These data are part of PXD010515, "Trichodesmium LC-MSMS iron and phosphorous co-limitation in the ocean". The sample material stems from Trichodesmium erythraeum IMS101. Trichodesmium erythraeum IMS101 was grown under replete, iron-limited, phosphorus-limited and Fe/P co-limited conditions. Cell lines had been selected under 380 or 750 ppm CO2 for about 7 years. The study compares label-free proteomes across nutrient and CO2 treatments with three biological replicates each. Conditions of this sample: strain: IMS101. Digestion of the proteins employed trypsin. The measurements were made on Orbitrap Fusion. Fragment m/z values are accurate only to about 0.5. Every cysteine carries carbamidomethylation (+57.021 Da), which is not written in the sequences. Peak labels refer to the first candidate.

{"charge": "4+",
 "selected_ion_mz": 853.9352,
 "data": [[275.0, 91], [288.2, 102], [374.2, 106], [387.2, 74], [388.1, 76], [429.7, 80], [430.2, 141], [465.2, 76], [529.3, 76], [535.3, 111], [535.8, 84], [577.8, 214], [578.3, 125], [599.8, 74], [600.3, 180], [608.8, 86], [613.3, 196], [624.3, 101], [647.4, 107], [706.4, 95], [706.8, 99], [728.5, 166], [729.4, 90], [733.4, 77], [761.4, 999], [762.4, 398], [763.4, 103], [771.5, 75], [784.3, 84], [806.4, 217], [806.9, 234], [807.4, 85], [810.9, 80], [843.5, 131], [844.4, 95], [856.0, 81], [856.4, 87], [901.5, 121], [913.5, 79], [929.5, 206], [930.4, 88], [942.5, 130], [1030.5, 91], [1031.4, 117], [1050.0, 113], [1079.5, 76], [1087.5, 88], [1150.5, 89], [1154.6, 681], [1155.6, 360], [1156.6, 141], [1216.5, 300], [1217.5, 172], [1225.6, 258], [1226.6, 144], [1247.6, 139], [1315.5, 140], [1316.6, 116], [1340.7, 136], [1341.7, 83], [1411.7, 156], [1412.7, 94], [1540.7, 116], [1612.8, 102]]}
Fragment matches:
430.2 y4
529.3 y5 +V
600.3 y6 +A
728.5 y7 +K
843.5 y8 +D
942.5 y9 +V
1154.6 y11 +PD
577.8 y11++
1225.6 y12 +A
613.3 y12++
1340.7 y13 +D
1411.7 y14 +A
1540.7 y15 +E
806.9 y16++ +A
856.4 y17++ +V
913.5 y18++ +N
1050.0 y20++ +IC
647.4 b5
761.4 b6 +N
429.7 b7++ +P
929.5 b8 +A
465.2 b8++
1030.5 b9 +T
1087.5 b10 +G
1216.5 b11 +E
608.8 b11++
1315.5 b12 +V
599.8 b11-H2O++
901.5 b16++ or a8
729.4 y7 isotope
762.4 b6 isotope
930.4 b8 isotope
1155.6 y11 isotope
1217.5 b11 isotope
1226.6 y12 isotope
1316.6 b12 isotope
1341.7 y13 isotope
1412.7 y14 isotope
Match: RFETINPATGEVICNVAEADAPDVDKAVIAAR (confidence 99%)
Modifications: only the fixed ones; Chemical formula: C146H238N42O50S; Calculated monoisotopic mass: 3411.7093 Da; Precursor error: +0.7 ppm; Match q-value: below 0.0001; Protein match: Aldehyde dehydrogenase (Acceptor) (Tery_2599, Q111M9); Protein positions: 32-63; Neutral mass: 3411.712 Da; Residues whose order the peaks leave open: R1-I5, I13-C14, P22-D23, I29-R32